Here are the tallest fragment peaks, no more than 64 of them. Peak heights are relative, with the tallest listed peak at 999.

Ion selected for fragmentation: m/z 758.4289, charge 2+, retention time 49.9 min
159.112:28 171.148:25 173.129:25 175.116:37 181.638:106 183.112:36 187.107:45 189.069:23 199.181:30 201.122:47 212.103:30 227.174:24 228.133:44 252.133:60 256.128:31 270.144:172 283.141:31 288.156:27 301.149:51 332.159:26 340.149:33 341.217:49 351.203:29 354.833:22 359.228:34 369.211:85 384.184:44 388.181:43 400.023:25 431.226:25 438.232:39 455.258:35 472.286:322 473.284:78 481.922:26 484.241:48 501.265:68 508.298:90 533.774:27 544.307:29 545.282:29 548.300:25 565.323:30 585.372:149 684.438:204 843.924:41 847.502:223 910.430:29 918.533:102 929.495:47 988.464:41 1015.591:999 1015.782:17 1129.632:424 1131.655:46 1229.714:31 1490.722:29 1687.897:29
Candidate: LSSVNPAYVIPSIR
Confidence in the match: 0.99
Alternatives: none found
Mods: none
Monoisotopic mass: 1514.8457 Da
Mass error: -1.6 ppm
Explained intensity: 75%
Species: Saccharomyces cerevisiae
Stretches of unproven order: L1-S2, P11-I13
Interpreted peaks: {"y1": 175.116, "y4": 472.286, "y5": 585.372, "y6": 684.438, "y7": 847.502, "y8": 918.533, "y9": 1015.591, "y9++": 508.298, "y10": 1129.632, "y10++": 565.323, "b2": 201.122, "b3": 288.156, "b5": 501.265, "y4-NH3": 455.258, "b2-H2O": 183.112, "b3-H2O": 270.144, "b4-H2O": 369.211, "b5-NH3": 484.241, "a2": 173.129, "int. SV-CO": 159.112, "int. SV": 187.107, "int. NP": 212.103, "int. NPA": 283.141, "int. SVN": 301.149, "int. PAY": 332.159, "int. SSVN": 388.181, "int. PAYV": 431.226, "int. PAYVI": 544.307}

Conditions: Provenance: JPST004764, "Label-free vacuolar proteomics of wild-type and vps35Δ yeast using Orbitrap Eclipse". The origin of the sample is Saccharomyces cerevisiae. The sample: strain: BY4741; material: isolated vacuoles; genotype: vps35 deletion; time: stationary phase. The digestion used trypsin. The instrument in this experiment was Orbitrap Eclipse; ions were fragmented by HCD.